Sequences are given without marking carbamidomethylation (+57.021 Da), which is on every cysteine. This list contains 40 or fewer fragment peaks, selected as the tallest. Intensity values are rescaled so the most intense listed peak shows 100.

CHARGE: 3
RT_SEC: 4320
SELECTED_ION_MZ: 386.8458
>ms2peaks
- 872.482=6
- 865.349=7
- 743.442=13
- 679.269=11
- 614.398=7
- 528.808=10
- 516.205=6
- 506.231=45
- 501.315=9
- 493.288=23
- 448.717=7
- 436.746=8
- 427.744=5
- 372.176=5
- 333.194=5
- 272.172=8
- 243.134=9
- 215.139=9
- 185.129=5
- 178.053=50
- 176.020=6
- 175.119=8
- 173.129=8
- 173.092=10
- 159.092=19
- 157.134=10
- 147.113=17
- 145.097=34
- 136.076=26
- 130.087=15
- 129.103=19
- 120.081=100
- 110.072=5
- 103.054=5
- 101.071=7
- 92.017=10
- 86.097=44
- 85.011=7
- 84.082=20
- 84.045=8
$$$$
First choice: FDRDEYWK
Conf.: 0.99
Chemical formula: C54H71N13O16 | Monoisotopic mass: 1157.5142 Da | Error: +1.2 ppm | Intensity explained: 46% | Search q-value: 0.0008
Ion assignments:
y(1) 147.113
y(2) 333.194
y(6) 2+ 448.717
y(7) 2+ 506.231
y(1)-H2O 129.103
y(1)-NH3 130.087
DRDE internal 516.205
Imm-E-H2O 84.045
Imm-K-NH3 84.082
Imm-F 120.081
Imm-Y 136.076
Imm-W 159.092

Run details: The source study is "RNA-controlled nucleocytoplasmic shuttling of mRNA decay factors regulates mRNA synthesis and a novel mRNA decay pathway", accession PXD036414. Taxonomy: Saccharomyces cerevisiae. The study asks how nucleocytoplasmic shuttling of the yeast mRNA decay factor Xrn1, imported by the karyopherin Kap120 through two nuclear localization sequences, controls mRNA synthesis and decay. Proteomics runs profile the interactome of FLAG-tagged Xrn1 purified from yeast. The peptides result from digestion with trypsin. Instrument: Q Exactive; fragmentation: HCD.